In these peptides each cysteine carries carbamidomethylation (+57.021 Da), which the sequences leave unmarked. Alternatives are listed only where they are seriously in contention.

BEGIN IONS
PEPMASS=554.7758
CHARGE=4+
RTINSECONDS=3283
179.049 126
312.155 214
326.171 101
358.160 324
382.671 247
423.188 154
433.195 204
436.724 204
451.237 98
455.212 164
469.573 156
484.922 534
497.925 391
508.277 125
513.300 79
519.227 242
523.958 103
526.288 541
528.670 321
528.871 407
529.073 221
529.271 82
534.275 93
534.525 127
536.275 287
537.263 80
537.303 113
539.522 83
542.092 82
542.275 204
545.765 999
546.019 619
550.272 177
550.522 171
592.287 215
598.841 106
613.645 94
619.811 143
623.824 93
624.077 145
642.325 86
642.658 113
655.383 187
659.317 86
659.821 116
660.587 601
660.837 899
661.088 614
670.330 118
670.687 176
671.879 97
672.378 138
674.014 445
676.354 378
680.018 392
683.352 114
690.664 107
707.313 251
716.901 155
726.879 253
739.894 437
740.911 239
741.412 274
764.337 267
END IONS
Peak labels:
| m/z | ion |
|---|---|
| 179.049 | y1 |
| 592.287 | y5 |
| 707.313 | y6 |
| 764.337 | y7 |
| 382.671 | y7 2+ |
| 433.195 | y8 2+ |
| 619.811 | b12 2+ |
| 676.354 | b13 2+ |
| 451.237 | b13 3+ |
| 726.879 | b14 2+ |
| 484.922 | b14 3+ |
| 542.275 | b16 3+ |
| 642.325 | b19 3+ |
| 680.018 | b20 3+ |
| 455.212 | b4-NH3 |
| 550.272 | precursor-H2O 4+ |
| 550.522 | precursor-NH3 4+ |
| 642.658 | b19 3+ iso1 |
Peptide matches:
  KIDDHM(ox)GIAIAGLTGDGRSLC	good, 90%
Modified residues: oxidation on M6 | Formula: C91H154N28O32S2 | Monoisotopic mass: 2215.0725 Da | Explained intensity: 26% | Bond coverage: 7 of 20 | Measured neutral mass: 2215.074 Da | Peptide ends: one end was not made by the enzyme

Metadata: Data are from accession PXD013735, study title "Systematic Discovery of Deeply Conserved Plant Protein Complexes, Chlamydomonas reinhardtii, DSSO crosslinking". The analysed material came from Chlamydomonas reinhardtii. Sample conditions: run type: fraction series; strain: UTEX 90; material: whole-cell native extract; treatment: DSSO crosslinking (0.5 mM, 1 hour); extract: size exclusion chromatography fraction of native extract; fraction: SEC fraction 16. Enzymatic digestion was performed using chymotrypsin. Fragmentation: CID; instrument: Orbitrap Fusion Lumos.